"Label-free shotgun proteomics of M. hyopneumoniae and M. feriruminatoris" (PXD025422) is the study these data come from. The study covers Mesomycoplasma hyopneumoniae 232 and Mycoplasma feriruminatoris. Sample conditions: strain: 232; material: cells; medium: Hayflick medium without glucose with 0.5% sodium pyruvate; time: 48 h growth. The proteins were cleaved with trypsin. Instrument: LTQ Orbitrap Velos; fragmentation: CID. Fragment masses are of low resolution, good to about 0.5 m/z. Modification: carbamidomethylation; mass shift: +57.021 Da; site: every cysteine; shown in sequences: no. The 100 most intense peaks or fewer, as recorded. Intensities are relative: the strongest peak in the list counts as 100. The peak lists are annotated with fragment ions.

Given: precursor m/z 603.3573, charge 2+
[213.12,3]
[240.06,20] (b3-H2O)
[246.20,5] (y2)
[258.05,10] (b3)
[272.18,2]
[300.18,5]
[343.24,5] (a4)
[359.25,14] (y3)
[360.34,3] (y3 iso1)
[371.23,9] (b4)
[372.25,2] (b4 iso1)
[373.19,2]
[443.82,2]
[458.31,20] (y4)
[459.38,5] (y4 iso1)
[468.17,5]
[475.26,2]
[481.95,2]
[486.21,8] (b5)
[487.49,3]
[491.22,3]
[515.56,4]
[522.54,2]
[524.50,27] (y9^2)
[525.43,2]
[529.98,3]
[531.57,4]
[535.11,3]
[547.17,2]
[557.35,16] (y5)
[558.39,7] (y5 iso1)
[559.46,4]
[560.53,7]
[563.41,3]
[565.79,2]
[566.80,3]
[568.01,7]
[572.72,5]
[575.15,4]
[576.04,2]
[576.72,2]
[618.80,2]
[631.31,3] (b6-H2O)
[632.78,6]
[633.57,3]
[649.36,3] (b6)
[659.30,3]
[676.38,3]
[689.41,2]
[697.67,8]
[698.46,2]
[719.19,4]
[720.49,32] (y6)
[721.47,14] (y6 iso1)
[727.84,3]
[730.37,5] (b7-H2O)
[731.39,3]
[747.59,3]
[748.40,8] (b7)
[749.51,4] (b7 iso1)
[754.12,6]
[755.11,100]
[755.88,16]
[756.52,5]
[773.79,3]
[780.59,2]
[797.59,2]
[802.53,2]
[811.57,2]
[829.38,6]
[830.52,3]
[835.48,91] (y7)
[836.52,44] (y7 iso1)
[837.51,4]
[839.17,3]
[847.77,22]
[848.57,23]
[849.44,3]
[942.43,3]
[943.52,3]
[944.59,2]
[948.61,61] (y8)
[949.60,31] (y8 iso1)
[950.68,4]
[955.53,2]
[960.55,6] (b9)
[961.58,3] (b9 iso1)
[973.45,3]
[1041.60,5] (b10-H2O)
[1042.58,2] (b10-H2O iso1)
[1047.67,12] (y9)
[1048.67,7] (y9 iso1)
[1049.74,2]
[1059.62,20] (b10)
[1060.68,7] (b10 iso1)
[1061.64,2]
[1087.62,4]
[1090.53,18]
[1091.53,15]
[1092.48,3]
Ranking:
1. ASVLDYVVLVK, confident, 99%
Modified residues: none
Formula: C57H96N12O16
Calculated mass: 1204.7067 Da
Precursor mass error: -5.5 ppm
Backbone bonds with an ion: 9 of 10
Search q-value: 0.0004
Neutral mass: 1204.700 Da
Peptide ends: one end was not made by the enzyme
Order not shown by the fragments: A1-S2